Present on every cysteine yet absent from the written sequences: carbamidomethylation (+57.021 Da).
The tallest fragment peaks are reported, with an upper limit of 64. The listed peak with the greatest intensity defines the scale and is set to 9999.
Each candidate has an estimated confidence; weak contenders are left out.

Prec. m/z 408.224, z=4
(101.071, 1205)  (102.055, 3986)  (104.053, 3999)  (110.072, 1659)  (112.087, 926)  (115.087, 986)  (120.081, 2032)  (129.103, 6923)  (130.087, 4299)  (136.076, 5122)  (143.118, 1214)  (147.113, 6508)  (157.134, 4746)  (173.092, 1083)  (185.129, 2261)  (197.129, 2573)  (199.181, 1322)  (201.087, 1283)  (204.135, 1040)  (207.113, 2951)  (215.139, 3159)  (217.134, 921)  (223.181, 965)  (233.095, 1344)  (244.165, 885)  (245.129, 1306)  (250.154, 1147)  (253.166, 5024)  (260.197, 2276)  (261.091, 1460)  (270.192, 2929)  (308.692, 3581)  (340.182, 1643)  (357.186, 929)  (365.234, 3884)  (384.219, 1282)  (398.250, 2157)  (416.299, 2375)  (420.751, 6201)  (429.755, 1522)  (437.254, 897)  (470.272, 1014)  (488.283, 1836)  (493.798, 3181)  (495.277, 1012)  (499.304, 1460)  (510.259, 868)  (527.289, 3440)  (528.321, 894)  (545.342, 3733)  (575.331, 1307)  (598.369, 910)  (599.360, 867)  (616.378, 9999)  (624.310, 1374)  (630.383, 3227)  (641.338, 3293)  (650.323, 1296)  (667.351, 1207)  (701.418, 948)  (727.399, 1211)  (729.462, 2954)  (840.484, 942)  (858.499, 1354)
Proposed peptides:
  LRQENMELAERLK	confident, 99%
Calculated monoisotopic mass: 1628.8668 Da
Matched intensity: 68%
Bonds covered: 11 of 12
Source protein: Alpha-taxilin (TXLNA, P40222)
Organism: Homo sapiens
Annotated peaks: 101.071 imm(Q), 102.055 imm(E), 104.053 imm(M), 112.087 imm(R-NH3), 129.103 y1-H2O, 130.087 y1-NH3, 147.113 y1, 157.134 LA-CO internal, 173.092 AE-CO internal, 185.129 LA internal, 201.087 AE internal, 233.095 ME-CO internal, 253.166 b2-NH3, 260.197 y2, 261.091 ME internal, 270.192 b2, 308.692 y5^2, 357.186 AER internal, 365.234 y6^2, 398.250 b3, 416.299 y3, 420.751 y7-H2O^2, 429.755 y7^2, 470.272 LAER internal, 495.277 y8^2, 527.289 b4, 528.321 y4-NH3, 545.342 y4, 598.369 y5-H2O, 616.378 y5, 624.310 b5-NH3, 641.338 b5, 729.462 y6, 840.484 y7-H2O, 858.499 y7

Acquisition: Organism: Homo sapiens. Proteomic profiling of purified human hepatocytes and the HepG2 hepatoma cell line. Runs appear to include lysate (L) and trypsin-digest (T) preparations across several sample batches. Sample conditions: method: Q Exactive, LC-MS/MS. Enzyme: trypsin. The spectra were recorded with HCD fragmentation.